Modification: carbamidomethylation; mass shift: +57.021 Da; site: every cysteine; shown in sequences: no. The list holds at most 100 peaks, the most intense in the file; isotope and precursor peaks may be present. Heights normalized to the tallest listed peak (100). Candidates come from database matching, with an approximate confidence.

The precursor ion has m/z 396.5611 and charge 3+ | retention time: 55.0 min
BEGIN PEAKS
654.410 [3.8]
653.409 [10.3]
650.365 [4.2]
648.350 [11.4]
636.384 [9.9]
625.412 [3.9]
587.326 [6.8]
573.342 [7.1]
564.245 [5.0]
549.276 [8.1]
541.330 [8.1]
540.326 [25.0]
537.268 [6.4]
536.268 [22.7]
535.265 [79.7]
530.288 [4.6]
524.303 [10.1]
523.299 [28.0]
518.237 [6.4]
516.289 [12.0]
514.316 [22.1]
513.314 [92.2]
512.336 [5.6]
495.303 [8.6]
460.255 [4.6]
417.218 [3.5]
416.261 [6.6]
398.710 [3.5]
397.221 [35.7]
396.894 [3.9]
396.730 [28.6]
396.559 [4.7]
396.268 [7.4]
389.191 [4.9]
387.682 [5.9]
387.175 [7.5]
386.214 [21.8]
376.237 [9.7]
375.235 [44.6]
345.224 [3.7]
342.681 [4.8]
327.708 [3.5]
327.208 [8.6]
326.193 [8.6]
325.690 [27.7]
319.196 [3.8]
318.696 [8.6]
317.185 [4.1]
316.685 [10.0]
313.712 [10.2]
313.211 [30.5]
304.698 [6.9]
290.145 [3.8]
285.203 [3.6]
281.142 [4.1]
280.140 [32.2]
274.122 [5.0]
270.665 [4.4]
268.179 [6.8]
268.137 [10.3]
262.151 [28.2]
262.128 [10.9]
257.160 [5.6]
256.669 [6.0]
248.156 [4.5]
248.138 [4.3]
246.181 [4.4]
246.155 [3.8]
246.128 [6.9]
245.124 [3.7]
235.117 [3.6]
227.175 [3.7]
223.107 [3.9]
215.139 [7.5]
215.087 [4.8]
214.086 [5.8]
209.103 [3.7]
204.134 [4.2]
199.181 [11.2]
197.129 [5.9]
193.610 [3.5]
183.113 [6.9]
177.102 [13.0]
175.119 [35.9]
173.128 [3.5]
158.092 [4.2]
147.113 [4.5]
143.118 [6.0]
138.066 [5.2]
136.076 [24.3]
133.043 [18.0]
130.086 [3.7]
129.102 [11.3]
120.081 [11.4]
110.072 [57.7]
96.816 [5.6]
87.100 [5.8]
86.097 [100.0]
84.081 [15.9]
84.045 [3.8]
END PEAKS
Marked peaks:
175.119: y1 +R
262.151: y2 +S
375.235: y3 +L
535.265: y4 +C
268.137: y4++
648.350: y5 +L
530.288: y9++
285.203: b2 +KR
540.326: b5 +PSA
270.665: b5++
653.409: b6 +L
327.208: b6++
158.092: y1-NH3
245.124: y2-NH3
518.237: y4-NH3
268.179: b2-NH3
523.299: b5-NH3
636.384: b6-NH3
318.696: b6-NH3++
398.710: b7-NH3++
625.412: a6
396.559: precursor+++
84.081: imm. K-NH3
86.097: imm. L/I
133.043: imm. C(cam)
87.100: imm. L/I isotope
319.196: b6-NH3++ isotope
327.708: b6++ isotope
376.237: y3 isotope
396.894: precursor+++ isotope
524.303: b5-NH3 isotope
536.268: y4 isotope
537.268: y4 2nd isotope
541.330: b5 isotope
654.410: b6 isotope
Proposed sequence: KRPSALCLSR
Match confidence: 0.99
Runners-up: none in contention
Theoretical neutral mass: 1186.6605 Da
Precursor mass error: +0.8 ppm
Bond coverage: 7 of 9
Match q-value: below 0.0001

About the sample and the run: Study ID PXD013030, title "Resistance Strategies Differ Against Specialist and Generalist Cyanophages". Sample conditions: organism: Synechococcus; treatment: uninfected. Protease used: trypsin. Acquisition details: instrument Q Exactive, fragmentation HCD.